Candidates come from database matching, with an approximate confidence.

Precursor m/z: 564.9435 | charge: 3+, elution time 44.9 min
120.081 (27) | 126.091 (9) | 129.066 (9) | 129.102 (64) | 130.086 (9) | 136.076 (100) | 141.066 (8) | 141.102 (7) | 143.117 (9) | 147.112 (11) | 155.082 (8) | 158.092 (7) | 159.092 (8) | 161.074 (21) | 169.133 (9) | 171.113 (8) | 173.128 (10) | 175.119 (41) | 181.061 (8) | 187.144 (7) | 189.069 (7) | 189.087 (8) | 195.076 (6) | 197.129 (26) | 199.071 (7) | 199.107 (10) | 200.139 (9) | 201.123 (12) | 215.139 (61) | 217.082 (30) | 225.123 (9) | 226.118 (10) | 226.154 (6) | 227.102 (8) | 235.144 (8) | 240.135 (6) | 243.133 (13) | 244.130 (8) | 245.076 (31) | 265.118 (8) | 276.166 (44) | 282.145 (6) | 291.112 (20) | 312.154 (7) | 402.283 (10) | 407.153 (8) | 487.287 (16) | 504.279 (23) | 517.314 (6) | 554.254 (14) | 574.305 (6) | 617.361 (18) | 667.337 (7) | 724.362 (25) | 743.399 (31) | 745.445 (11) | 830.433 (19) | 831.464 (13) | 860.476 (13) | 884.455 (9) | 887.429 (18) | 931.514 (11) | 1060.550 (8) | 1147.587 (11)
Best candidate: GMDELSEADKLTVER
Reliability: firm
Mods: none | Elemental formula: C69H117N19O28S | Monoisotopic mass: 1691.8036 Da | Error: +3.0 ppm | Backbone bonds with an ion: 9 of 14 | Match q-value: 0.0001 | Neutral mass: 1691.809 Da | Peptide ends: one end was not made by the enzyme
Fragment assignments: 158.092 = y(1)-NH3+, 161.074 = a(2)+, 175.119 = y(1)+, 189.069 = b(2)+, 244.130 = y(4)-NH3++, 504.279 = y(4)+, 574.305 = y(10)++, 617.361 = y(5)+, 745.445 = y(6)+, 860.476 = y(7)+, 931.514 = y(8)+, 1060.550 = y(9)+, 1147.587 = y(10)+

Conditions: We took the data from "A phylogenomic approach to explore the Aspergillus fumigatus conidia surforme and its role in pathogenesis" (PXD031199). Sample conditions: material: conidial surface peptides (trypsin shaving); medium: potato dextrose agar. Digested with trypsin. Acquisition was done on Q Exactive HF.